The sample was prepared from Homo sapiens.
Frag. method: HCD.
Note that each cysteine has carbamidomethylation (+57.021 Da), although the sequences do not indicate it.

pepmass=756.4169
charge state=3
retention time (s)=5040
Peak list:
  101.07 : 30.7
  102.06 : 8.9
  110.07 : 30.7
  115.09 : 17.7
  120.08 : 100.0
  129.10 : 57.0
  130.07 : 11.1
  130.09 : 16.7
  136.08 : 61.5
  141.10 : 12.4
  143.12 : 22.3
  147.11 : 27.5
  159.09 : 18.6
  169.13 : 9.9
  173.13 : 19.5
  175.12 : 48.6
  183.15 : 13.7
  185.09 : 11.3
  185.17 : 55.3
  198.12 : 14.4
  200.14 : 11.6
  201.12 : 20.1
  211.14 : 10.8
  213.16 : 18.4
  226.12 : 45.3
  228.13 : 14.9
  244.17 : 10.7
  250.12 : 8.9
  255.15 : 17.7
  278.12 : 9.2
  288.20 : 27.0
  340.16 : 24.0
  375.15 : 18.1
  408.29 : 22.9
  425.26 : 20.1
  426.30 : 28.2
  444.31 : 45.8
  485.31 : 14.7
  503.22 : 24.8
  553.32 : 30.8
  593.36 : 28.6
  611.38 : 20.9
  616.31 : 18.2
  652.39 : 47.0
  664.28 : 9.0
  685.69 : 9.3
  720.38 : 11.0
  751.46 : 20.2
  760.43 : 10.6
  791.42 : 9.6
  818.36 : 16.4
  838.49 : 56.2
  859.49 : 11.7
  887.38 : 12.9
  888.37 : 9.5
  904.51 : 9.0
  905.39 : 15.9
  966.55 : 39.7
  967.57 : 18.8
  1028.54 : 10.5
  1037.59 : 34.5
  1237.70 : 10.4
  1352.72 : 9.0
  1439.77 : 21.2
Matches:
- LVPQNYISDSLAQSVVQHLR | 0.90
PTMs: none
Chemical formula: C100H163N29O31
Calculated mass: 2266.2070 Da
Cleavages seen: 13 of 19
Protein: von Willebrand factor A domain-containing protein 8 (VWA8, A3KMH1)
Residues: 75-94
Identified fragments:
| m/z | ion |
|---|---|
| 175.12 | y(1) +R |
| 288.20 | y(2) +L |
| 425.26 | y(3) +H |
| 553.32 | y(4) +Q |
| 652.39 | y(5) +V |
| 751.46 | y(6) +V |
| 838.49 | y(7) +S |
| 966.55 | y(8) +Q |
| 1037.59 | y(9) +A |
| 1237.70 | y(11) +SL |
| 1352.72 | y(12) +D |
| 1439.77 | y(13) +S |
| 720.38 | y(13)^2 |
| 685.69 | y(18)^3 |
| 213.16 | b(2) +LV |
| 185.17 | a(2) |
| 340.16 | internal-PQN |
| 503.22 | internal-PQNY |
| 616.31 | internal-PQNYI |
| 101.07 | imm(Q) |
| 110.07 | imm(H) |
| 136.08 | imm(Y) |